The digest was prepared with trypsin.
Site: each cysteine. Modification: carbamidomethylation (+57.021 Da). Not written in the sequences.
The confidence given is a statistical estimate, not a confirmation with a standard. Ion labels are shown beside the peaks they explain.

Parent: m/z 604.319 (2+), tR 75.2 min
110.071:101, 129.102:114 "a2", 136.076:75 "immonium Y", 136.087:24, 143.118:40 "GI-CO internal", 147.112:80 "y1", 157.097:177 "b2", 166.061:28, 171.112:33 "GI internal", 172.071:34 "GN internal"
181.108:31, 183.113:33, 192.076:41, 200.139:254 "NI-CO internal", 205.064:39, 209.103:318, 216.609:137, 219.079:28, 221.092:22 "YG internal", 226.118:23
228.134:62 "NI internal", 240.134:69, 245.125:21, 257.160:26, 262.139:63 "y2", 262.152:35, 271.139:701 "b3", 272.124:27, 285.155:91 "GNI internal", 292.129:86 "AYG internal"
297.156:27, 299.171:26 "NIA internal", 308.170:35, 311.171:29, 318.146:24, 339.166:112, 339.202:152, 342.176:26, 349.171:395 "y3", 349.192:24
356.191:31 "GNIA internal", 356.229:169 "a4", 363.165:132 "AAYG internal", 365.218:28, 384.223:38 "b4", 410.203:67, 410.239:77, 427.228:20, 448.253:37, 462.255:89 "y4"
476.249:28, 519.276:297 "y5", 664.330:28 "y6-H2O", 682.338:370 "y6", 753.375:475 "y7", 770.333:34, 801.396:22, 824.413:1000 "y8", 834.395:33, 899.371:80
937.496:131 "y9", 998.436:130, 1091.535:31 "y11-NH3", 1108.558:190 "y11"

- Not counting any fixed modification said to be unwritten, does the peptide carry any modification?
  No reportable modification.

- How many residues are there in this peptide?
  12 residues.

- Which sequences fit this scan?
    VGNIAAYGISDK - 99%